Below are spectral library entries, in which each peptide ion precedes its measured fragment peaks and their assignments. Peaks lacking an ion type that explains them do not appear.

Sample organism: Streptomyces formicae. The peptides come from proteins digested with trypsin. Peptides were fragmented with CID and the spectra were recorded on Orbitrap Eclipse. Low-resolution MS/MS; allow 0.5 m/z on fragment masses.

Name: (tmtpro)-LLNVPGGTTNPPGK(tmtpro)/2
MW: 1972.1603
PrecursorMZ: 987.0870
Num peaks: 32
390.3 2 a1+
418.3 5 b1+
451.2 3 y1+
508.3 3 y2+
531.4 6 b2+
605.5 5 y3+
645.5 18 b3+
646.4 3 b3+ 13C
684.4 4 y4-H2O+
702.5 59 y4+
703.3 5 y4+ 13C
716.4 5 a4+
744.5 68 b4+
745.4 5 b4+ 13C
898.5 3 b6+
917.5 5 y6+
955.5 4 b7+
1018.5 3 y7+
1075.6 3 y8+
1157.7 2 b9+
1211.7 7 y10-H2O+
1229.7 100 y10+
1230.7 20 y10+ 13C
1243.7 4 a10+
1271.7 40 b10+
1272.7 12 b10+ 13C
1328.8 5 y11+
1329.8 2 y11+ 13C
1368.8 2 b11+
1442.8 8 y12+
1523.0 3 b13+
1555.8 6 y13+
Posterior probability: 99%

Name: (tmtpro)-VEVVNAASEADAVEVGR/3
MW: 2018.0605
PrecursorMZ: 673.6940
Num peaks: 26
232.1 15 y2+
331.2 21 y3+
460.3 98 y4+
461.2 12 y4+ 13C
494.3 90 b7++
528.8 18 b8-H2O++
537.9 40 b8++
543.2 12 y11-H2O++
559.4 37 y5+
593.4 37 b9-H2O++
602.6 36 b9++
630.3 26 y6+
637.9 65 b10++
730.9 72 b12++
731.5 47 b4+
745.4 38 y7+
780.5 100 b13++
816.4 32 y8+
817.5 18 y8+ 13C
844.9 40 b14++
894.5 64 b15++
916.6 14 b6+
923.0 20 b16++
945.5 18 y9+
987.4 10 b7+
1032.5 15 y10+
Posterior probability: 99%